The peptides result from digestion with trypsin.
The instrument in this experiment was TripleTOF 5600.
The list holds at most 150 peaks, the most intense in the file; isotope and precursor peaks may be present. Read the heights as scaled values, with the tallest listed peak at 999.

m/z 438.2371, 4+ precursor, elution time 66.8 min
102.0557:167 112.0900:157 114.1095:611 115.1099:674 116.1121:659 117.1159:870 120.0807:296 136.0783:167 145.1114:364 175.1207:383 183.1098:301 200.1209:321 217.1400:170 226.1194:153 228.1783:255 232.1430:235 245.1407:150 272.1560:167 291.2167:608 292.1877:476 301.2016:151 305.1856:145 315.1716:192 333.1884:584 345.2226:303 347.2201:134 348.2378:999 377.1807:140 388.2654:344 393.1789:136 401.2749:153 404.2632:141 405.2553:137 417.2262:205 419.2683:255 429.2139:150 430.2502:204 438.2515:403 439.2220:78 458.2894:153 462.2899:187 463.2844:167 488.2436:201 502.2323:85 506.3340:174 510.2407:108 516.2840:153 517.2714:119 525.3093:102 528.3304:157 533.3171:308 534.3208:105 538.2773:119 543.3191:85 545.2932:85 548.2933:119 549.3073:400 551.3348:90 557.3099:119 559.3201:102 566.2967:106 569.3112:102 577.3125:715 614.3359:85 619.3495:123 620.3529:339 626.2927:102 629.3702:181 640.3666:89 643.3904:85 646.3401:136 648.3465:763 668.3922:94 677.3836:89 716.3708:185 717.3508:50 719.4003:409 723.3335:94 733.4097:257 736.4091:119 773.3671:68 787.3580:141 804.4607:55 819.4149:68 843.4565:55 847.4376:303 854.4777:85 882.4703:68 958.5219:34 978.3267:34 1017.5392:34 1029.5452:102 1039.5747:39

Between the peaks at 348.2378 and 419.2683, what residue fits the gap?
Peak-to-peak difference 71.0305; matches alanine (A), residue mass 71.0371.

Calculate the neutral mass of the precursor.
Neutral mass = 4 × (m/z − 1.00728) = 1748.919 Da.

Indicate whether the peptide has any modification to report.
Yep: an iTRAQ 4-plex tag on the N-terminus and an iTRAQ 4-plex tag on K15.

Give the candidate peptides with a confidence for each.
1) (+144.10)-STPFAAQVAAENAGK(+144.10): 0.99

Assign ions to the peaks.
y2: 348.2378
reporter: 117.1159
b5: 648.3465
b4: 577.3125
reporter: 115.1099
reporter: 116.1121
reporter: 114.1095
y1: 291.2167
b2: 333.1884
a5: 620.3529
y4: 533.3171
b7: 847.4376
imm(F): 120.0807
y6: 733.4097
y3: 419.2683
b1: 232.1430
b3: 430.2502
y6-NH3: 716.3708
imm(E): 102.0557
y9++: 516.2840
y4 13C: 534.3208
b9: 1017.5392

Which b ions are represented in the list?
b1, b2, b3, b4, b5, b7 and b9.

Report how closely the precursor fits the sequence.
The error is -6.2 ppm, given a calculated m/z of 438.2398.